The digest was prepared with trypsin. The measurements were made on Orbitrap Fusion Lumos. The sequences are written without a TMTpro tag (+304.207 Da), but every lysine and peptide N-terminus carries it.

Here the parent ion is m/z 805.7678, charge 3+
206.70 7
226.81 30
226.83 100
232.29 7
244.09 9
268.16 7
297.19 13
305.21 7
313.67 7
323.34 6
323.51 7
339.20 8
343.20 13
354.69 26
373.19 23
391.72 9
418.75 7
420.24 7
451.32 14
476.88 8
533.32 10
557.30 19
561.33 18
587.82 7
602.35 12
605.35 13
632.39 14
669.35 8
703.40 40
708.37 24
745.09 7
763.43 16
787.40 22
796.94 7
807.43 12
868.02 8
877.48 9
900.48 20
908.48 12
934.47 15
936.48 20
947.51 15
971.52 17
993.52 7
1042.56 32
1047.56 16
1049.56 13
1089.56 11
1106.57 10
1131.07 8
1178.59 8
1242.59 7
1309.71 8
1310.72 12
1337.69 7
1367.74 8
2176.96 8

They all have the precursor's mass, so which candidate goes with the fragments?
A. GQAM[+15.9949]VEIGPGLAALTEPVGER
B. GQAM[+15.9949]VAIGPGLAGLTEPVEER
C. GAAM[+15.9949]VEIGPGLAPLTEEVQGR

Select A (GQAM[+15.9949]VEIGPGLAALTEPVGER). The counts of b and y ions that match are 12 for A, 4 for B and 1 for C.

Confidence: 99%
Matched peaks: y5 (557.30), y7 (787.40), y8 (900.48), y9 (971.52), y10 (1042.56), y13 (1309.71), b3 (561.33), b4 (708.37), b5 (807.43), b6 (936.48), b7 (1049.56), b8 (1106.57), b8-NH3 (1089.56), a6 (908.48), int IGP (268.16), int PGLA (339.20), whole tag (305.21), y13 13C (1310.72)